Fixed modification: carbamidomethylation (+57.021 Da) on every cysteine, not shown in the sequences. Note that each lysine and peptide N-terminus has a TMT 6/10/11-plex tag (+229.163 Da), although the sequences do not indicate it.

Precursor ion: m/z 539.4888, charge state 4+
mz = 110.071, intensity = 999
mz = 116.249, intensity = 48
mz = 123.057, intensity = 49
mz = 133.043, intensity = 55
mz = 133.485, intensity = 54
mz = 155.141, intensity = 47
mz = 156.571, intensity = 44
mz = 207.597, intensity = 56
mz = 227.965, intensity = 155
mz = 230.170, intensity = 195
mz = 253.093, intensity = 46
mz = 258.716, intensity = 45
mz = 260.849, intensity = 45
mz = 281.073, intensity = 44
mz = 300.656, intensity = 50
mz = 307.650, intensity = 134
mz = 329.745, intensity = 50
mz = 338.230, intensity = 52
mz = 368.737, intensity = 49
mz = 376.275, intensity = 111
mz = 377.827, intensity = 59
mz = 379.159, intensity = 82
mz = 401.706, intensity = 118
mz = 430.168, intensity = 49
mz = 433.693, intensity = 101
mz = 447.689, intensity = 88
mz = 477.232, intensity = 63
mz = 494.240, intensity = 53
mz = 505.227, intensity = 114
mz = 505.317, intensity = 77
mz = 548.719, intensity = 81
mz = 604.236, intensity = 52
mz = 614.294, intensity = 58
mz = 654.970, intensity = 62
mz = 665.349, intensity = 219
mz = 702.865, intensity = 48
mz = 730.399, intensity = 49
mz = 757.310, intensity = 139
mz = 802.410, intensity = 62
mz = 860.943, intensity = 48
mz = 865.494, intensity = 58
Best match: DCHDHSDEQHCEK, probability 99%
Molecular formula: C80[13C]8H133N25[15N]2O32S2 | Theoretical neutral mass: 2153.9260 Da | Error: +0.0 ppm | Matched intensity: 64% | Cleavages seen: 8 of 12 | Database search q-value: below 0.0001 | Measured neutral mass: 2153.926 Da | Stretches of unproven order: D1-C2, H3-D4, S6-D7, E8-Q9
Peak assignments: 110.071 -> imm. H; 133.043 -> imm. C(cam); 230.170 -> tag ion; 253.093 -> int. HD; 376.275 -> y1; 379.159 -> b4²⁺; 401.706 -> y4²⁺; 447.689 -> b5²⁺; 477.232 -> a2; 505.227 -> b2; 505.317 -> y2; 548.719 -> b7²⁺; 604.236 -> b8-H2O²⁺; 614.294 -> a3; 665.349 -> y3; 757.310 -> b4; 802.410 -> y4

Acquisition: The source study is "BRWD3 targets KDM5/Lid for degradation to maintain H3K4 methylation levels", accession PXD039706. The sample was obtained from Drosophila melanogaster. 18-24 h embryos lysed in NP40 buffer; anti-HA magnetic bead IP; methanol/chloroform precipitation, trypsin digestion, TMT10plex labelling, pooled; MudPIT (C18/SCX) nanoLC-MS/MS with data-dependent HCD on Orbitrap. Digested with trypsin. Instrument used: Orbitrap Fusion. Fragmentation used: HCD.